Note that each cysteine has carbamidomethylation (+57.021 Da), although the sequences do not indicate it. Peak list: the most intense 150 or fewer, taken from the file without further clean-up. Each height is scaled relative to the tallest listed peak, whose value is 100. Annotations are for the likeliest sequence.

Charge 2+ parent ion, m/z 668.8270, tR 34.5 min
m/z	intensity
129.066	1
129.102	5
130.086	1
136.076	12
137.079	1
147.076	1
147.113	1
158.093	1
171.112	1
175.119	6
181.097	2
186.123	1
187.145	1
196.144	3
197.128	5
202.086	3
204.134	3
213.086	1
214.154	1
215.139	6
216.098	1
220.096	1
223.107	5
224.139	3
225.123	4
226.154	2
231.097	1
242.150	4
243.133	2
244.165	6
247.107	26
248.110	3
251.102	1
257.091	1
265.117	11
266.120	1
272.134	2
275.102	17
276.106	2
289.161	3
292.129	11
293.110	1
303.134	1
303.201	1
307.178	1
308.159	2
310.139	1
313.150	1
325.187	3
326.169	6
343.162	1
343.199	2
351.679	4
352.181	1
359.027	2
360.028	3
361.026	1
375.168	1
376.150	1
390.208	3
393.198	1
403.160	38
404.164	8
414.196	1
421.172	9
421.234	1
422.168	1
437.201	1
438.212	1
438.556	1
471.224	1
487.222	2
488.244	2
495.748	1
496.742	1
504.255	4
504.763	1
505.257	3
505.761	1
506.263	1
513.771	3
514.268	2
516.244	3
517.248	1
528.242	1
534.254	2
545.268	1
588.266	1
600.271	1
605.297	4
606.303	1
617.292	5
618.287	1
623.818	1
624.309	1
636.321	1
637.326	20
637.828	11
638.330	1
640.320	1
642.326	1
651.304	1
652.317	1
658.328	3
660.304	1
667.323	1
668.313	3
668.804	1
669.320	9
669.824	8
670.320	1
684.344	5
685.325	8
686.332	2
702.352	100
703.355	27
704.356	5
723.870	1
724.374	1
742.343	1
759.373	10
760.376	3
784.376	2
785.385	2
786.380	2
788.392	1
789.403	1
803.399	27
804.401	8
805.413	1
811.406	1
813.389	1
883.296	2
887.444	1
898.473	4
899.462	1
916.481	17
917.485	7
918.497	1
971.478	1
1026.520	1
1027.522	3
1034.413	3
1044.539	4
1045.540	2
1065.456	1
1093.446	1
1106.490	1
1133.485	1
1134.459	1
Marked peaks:
175.119: y1
289.161: y2
390.208: y3
504.255: y4
605.297: y5
702.352: y6
351.679: y6^2+
803.399: y7
916.481: y8
1044.539: y9
293.110: b2
421.172: b3
534.254: b4
158.093: y1-17
272.134: y2-17
487.222: y4-17
588.266: y5-17
684.344: y6-18
685.325: y6-17
343.162: y6-17^2+
393.198: y7-18^2+
898.473: y8-18
899.462: y8-17
1026.520: y9-18
1027.522: y9-17
513.771: y9-18^2+
275.102: b2-18
403.160: b3-18
516.244: b4-18
617.292: b5-18
265.117: a2
506.263: a4
187.145: internal LT-28
197.128: internal LT-18
214.154: internal QL-28
215.139: internal LT
216.098: internal TN
242.150: internal QL
292.129: internal YQ
313.150: internal PTN
325.187: internal QLT-18
343.199: internal QLT
414.196: internal TPTN
528.242: internal PTNTN
136.076: imm. Y
137.079: imm. Y isotope
266.120: a2 isotope
276.106: b2-18 isotope
352.181: y6^2+ isotope
404.164: b3-18 isotope
514.268: y9-18^2+ isotope
517.248: b4-18 isotope
606.303: y5 isotope
686.332: y6-17 isotope
703.355: y6 isotope
704.356: y6 2nd isotope
804.401: y7 isotope
917.485: y8 isotope
918.497: y8 2nd isotope
1045.540: y9 isotope
Peptide call: EYQLTPTNTNR (99%)
PTMs: none; Theoretical neutral mass: 1335.6419 Da; Species: Homo sapiens; Measured neutral mass: 1335.639 Da; Residues whose order the peaks leave open: E1-Y2

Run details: Sample: Homo sapiens. The fragmentation method was HCD.